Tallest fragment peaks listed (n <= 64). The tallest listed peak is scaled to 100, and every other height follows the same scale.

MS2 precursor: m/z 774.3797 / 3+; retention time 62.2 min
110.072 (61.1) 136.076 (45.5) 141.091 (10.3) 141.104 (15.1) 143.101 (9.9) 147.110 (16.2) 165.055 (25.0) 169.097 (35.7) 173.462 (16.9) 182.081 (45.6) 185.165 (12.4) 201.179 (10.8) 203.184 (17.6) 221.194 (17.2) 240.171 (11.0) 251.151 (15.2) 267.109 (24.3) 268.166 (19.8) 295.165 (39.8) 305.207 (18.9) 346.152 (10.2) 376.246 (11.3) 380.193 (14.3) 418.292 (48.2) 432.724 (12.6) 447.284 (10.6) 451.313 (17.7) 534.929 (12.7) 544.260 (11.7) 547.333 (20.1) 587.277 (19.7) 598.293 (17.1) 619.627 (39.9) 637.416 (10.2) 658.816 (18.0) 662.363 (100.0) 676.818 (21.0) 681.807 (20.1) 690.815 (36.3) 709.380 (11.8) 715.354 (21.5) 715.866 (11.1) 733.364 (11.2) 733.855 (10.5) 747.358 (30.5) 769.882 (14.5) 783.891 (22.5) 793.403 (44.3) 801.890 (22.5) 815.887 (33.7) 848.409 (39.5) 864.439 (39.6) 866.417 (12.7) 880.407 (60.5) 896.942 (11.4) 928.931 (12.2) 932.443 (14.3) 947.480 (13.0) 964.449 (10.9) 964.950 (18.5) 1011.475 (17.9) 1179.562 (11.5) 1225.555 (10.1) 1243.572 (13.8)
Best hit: [iTRAQ8plex]-IEDMAM[Oxidation]MTHLHEPAVLY - 95%
Molecular formula: C95[13C]7H161N24[15N]O30S3; Backbone bonds with an ion: 15 of 16; Measured neutral mass: 2320.117 Da; Specificity: one end was not made by the enzyme
Peaks accounted for:
* 110.072 = imm H
* 136.076 = imm Y
* 169.097 = int. PA
* 182.081 = y1
* 251.151 = int. HL
* 267.109 = int. HE
* 268.166 = int. PAV
* 295.165 = y2
* 380.193 = int. LHE
* 418.292 = b1
* 547.333 = b2
* 662.363 = b3
* 681.807 = b9-18(2+)
* 690.815 = b9(2+)
* 747.358 = b10(2+)
* 793.403 = b4
* 815.887 = b11(2+)
* 864.439 = b5
* 880.407 = b12(2+)
* 928.931 = b13(2+)
* 947.480 = b6-64
* 964.449 = b14(2+)
* 964.950 = b14(2+) iso1
* 1011.475 = b6
* 1179.562 = b8-64
* 1225.555 = b8-18
* 1243.572 = b8

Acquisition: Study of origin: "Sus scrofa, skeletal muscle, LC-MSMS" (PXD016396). Species sampled: Sus scrofa domesticus. Recorded for this sample: run type: fraction series; strain: Duroc x Landrace x Large White crossbred; material: longissimus dorsi skeletal muscle; multiplexed diets: control (1.31% lysine), lysine deficiency (0.83% lysine), lysine rescue, pooled reference; fraction: 14. Digestion of the proteins employed trypsin. Data were collected with HCD fragmentation on Orbitrap Fusion.